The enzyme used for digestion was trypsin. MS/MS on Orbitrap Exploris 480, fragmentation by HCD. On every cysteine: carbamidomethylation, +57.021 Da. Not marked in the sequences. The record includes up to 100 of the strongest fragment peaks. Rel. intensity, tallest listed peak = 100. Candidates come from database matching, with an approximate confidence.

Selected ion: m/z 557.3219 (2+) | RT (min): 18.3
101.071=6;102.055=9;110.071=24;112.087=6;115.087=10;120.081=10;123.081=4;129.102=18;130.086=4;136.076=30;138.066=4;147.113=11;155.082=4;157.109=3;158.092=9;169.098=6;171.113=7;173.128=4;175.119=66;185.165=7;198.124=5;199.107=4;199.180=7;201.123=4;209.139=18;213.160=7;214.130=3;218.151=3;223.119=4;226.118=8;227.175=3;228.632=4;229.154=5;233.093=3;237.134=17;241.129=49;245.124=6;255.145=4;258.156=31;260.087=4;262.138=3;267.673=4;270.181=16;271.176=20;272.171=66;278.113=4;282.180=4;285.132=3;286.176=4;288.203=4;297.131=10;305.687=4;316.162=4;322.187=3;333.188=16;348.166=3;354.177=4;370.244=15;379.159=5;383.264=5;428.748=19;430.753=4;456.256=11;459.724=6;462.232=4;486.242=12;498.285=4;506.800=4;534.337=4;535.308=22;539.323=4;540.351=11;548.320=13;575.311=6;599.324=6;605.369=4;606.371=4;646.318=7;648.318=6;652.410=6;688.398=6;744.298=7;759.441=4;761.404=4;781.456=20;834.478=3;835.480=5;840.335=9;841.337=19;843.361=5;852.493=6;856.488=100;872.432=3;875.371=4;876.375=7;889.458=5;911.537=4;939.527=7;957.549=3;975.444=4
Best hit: TRPALIEASR, confident
Formula: C47H84N16O15; Monoisotopic mass: 1112.6302 Da; Precursor error: -0.9 ppm; Backbone bonds with an ion: 9 of 9; Protein's organism: Streptomyces albidoflavus; Observed mass: 1112.629 Da; Residues the ladder does not order: none
Assigned peaks: y1 (175.119), y3 (333.188), y4 (462.232), y5 (575.311), y6 (688.398), y7 (759.441), y8 (856.488), y8++ (428.748), y9++ (506.800), b2 (258.156), b6 (652.410), b7 (781.456), b8 (852.493), b9 (939.527), y1-H2O (157.109), y1-NH3 (158.092), y2-NH3 (245.124), y3-NH3 (316.162), y9-NH3++ (498.285), b2-NH3 (241.129), b8-H2O (834.478), precursor-H2O++ (548.320), int. PAL (282.180), imm E (102.055), imm R-NH3 (112.087)